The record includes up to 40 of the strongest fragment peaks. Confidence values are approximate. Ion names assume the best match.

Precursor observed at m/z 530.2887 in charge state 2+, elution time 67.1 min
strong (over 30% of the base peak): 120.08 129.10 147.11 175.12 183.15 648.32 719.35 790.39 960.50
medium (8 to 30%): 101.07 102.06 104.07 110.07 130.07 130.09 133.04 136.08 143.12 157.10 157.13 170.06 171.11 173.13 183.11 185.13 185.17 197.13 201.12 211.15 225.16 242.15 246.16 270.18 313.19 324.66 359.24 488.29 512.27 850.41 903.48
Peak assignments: 129.10 (a2), 133.04 (imm C(cam)), 143.12 (internal-GL-CO), 157.10 (b2), 157.13 (internal-LA-CO), 171.11 (internal-GL), 175.12 (y1), 185.13 (internal-LA), 242.15 (internal-GLA), 246.16 (y2), 270.18 (b3), 313.19 (internal-GLAA), 324.66 (y5++), 359.24 (y3), 488.29 (y4), 648.32 (y5), 719.35 (y6), 790.39 (y7), 903.48 (y8), 960.50 (y9)
Best candidate: VGLAAC(+57.02)Q(+0.98)IAR
Conf.: 0.99
Modified residues: carbamidomethylation on C6 and deamidation on Q7 | Calculated mass: 1058.5543 Da | Explained intensity: 63% | Bonds covered: 9 of 9 | Precursor neutral mass: 1058.563 Da

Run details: Sample source (organism): Homo sapiens. Sample conditions: method: Q Exactive, LC-MS/MS. Fragmented using HCD.